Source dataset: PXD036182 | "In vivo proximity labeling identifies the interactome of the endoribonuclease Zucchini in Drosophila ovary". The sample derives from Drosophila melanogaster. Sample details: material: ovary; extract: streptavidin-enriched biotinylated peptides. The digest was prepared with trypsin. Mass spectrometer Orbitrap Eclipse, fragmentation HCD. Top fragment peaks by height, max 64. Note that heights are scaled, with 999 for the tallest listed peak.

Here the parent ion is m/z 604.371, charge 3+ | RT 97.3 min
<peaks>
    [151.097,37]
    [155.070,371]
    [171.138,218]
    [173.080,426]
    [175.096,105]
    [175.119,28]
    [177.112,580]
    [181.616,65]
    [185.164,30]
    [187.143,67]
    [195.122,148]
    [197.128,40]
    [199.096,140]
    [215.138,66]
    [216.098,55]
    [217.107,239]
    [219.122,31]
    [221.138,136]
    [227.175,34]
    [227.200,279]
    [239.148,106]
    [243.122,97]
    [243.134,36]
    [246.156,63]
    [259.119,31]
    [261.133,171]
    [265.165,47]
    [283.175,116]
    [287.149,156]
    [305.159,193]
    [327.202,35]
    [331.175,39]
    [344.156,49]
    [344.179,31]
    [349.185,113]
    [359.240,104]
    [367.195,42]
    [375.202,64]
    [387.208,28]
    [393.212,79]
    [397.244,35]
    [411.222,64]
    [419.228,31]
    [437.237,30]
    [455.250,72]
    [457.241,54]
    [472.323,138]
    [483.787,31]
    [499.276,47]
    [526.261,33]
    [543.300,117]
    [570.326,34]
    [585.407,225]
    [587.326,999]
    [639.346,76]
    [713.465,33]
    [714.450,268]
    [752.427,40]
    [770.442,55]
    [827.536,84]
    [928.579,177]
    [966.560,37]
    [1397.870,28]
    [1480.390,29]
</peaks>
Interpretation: TNQIISLITLQ[+0.9840]ILLAR 0.99
Modifications: deamidation on Q11 | Formula: C82H147N21O24 | Theoretical neutral mass: 1810.0928 Da | Share of listed intensity explained: 20% | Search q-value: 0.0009 | Source protein: Chorion peroxidase (Pxt, Q9VEG6) | Position in protein: 465-480 | Taxon: Drosophila melanogaster | Residues the ladder does not order: T1-N2, S6-L7
Labelled peaks:
<peaks>
    [151.097,37] [none]
    [155.070,371] [none]
    [171.138,218] [none]
    [173.080,426] [none]
    [175.096,105] [none]
    [175.119,28] [y1]
    [177.112,580] [none]
    [181.616,65] [none]
    [185.164,30] [none]
    [187.143,67] [none]
    [195.122,148] [none]
    [197.128,40] [none]
    [199.096,140] [none]
    [215.138,66] [none]
    [216.098,55] [b2]
    [217.107,239] [none]
    [219.122,31] [none]
    [221.138,136] [none]
    [227.175,34] [none]
    [227.200,279] [none]
    [239.148,106] [none]
    [243.122,97] [none]
    [243.134,36] [none]
    [246.156,63] [y2]
    [259.119,31] [none]
    [261.133,171] [none]
    [265.165,47] [none]
    [283.175,116] [none]
    [287.149,156] [none]
    [305.159,193] [none]
    [327.202,35] [none]
    [331.175,39] [none]
    [344.156,49] [b3]
    [344.179,31] [internal TLQ[+0.9840]]
    [349.185,113] [none]
    [359.240,104] [y3]
    [367.195,42] [none]
    [375.202,64] [none]
    [387.208,28] [none]
    [393.212,79] [none]
    [397.244,35] [none]
    [411.222,64] [none]
    [419.228,31] [none]
    [437.237,30] [none]
    [455.250,72] [none]
    [457.241,54] [b4]
    [472.323,138] [y4]
    [483.787,31] [none]
    [499.276,47] [none]
    [526.261,33] [none]
    [543.300,117] [none]
    [570.326,34] [b5]
    [585.407,225] [y5]
    [587.326,999] [none]
    [639.346,76] [b6-H2O]
    [713.465,33] [none]
    [714.450,268] [y6]
    [752.427,40] [b7-H2O]
    [770.442,55] [b7]
    [827.536,84] [y7]
    [928.579,177] [y8]
    [966.560,37] [b9-H2O]
    [1397.870,28] [none]
    [1480.390,29] [none]
</peaks>